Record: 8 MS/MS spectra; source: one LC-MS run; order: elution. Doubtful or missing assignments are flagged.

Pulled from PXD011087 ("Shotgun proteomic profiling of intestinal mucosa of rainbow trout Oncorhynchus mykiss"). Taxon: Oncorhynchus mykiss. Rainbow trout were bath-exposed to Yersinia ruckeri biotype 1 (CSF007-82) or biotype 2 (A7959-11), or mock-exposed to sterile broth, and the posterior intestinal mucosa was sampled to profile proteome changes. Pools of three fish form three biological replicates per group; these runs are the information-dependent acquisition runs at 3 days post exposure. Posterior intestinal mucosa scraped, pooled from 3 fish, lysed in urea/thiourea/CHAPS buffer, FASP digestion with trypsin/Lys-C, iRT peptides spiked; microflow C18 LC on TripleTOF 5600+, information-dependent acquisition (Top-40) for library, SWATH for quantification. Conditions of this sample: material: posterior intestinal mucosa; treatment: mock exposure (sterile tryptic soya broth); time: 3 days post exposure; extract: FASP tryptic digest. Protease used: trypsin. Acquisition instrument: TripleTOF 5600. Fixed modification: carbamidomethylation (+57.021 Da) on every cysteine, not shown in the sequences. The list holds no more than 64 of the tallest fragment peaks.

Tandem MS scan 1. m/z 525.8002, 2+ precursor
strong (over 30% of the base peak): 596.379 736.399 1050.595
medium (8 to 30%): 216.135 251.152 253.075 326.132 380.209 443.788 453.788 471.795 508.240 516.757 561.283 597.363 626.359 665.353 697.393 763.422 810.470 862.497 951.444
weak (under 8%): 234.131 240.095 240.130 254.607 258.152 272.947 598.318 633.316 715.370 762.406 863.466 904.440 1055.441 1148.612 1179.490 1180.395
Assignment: [Gln->pyro-Glu]-QQSKPIAPAK [more likely than not, 65%]
Peak assignments: 240.10 is b2; 596.38 is y6; 665.35 is b6; 736.40 is b7; 1050.60 is precursor

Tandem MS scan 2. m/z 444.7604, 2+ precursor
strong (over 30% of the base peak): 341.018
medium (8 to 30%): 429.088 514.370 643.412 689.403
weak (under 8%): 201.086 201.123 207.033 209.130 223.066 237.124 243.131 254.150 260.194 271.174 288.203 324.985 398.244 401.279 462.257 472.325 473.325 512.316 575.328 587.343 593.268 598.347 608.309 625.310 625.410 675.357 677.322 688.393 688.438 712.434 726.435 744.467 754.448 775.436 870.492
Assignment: unidentified

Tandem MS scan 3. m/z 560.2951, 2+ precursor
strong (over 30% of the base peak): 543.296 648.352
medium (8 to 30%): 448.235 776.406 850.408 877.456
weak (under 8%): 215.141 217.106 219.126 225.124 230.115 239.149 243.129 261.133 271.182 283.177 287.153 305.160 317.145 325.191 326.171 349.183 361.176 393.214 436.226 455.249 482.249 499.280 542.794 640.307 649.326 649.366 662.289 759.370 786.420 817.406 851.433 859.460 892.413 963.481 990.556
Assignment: ELTQSICLR [highly likely, 95%]
Modified residues: only the fixed ones
Calculated monoisotopic mass: 1118.5754 Da
Mass error: +0.2 ppm
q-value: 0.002
Peak assignments: 215.14 is a2; 225.12 is b2-H2O; 317.15 is int. TQS; 326.17 is b3-H2O; 448.24 is y3; 648.35 is y5; 759.37 is y6-NH3; 776.41 is y6; 859.46 is y7-H2O; 877.46 is y7; 990.56 is y8

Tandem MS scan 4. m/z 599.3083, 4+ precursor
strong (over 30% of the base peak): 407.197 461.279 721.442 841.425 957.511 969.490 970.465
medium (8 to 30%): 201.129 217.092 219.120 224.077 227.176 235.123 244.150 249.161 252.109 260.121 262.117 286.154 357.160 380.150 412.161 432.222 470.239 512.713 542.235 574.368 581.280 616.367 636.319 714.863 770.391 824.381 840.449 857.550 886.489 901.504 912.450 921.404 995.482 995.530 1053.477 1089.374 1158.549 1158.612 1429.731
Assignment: unidentified

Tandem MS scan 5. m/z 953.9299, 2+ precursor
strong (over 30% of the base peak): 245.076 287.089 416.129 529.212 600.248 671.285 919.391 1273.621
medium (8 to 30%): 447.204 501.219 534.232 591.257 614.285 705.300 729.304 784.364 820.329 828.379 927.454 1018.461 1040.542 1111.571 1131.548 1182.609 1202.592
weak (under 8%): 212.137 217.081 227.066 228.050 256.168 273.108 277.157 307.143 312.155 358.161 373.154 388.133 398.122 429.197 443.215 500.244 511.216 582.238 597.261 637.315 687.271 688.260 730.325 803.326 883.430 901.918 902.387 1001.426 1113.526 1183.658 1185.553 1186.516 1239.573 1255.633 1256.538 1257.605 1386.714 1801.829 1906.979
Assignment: unassigned

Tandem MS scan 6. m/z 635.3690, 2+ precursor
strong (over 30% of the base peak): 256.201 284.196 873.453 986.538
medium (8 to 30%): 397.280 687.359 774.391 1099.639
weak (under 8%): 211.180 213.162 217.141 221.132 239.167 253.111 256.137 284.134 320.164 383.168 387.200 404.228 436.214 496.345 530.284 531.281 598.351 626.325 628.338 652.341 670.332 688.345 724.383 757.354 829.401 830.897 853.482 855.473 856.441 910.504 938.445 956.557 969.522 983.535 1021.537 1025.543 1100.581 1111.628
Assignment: unknown

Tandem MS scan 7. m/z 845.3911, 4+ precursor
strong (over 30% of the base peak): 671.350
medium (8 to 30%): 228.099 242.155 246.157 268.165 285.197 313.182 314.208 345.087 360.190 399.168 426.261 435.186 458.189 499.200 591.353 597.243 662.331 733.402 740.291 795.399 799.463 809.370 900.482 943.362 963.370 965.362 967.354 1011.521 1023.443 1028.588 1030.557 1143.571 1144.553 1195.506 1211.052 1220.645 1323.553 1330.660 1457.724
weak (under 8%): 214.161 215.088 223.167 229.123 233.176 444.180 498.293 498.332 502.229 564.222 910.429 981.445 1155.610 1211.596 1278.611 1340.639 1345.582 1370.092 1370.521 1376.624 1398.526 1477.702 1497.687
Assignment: no reliable match

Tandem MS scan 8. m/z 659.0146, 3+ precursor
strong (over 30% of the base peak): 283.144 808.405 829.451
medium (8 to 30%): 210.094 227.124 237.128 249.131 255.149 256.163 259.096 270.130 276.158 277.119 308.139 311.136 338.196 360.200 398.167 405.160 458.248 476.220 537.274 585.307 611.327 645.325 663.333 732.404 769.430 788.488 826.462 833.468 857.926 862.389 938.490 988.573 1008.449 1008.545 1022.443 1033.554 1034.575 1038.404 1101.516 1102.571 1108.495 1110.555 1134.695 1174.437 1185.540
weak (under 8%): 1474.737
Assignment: no reliable match